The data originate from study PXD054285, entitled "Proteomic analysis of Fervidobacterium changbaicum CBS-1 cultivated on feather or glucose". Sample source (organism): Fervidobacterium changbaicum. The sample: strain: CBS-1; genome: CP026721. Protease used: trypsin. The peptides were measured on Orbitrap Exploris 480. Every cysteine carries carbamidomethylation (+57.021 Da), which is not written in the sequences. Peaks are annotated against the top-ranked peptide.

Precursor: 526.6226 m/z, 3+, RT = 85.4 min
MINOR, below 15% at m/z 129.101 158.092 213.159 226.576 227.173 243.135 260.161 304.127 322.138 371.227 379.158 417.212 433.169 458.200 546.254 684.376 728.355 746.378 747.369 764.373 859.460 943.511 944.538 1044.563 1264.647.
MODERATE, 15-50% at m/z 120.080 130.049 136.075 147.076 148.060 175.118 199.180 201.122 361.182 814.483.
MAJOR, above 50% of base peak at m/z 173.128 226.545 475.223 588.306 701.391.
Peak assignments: 136.075 -> immonium Y; 158.092 -> y1-17; 173.128 -> a2; 175.118 -> y1; 199.180 -> internal-IL-28; 201.122 -> b2; 213.159 -> internal-VI; 227.173 -> internal-IL; 243.135 -> internal-EI; 304.127 -> internal-GYT-18; 322.138 -> internal-GYT; 361.182 -> y3; 371.227 -> b4; 458.200 -> y4-17; 475.223 -> y4; 588.306 -> y5; 701.391 -> y6; 764.373 -> b7; 859.460 -> b8-18; 943.511 -> y8; 1044.563 -> y9; 1264.647 -> y11
Top candidate: TVIGYTEILLNGER (confidence 99%)
Chemical formula: C70H116N18O23; Precursor mass error: -0.1 ppm; Intensity explained: 61%; From protein: Bifunctional UDP-sugar hydrolase/5'-nucleotidase (CBS1_01430, A0ABX5QQ00); Protein positions: 321-334; Taxon: Fervidobacterium changbaicum; Observed mass: 1576.846 Da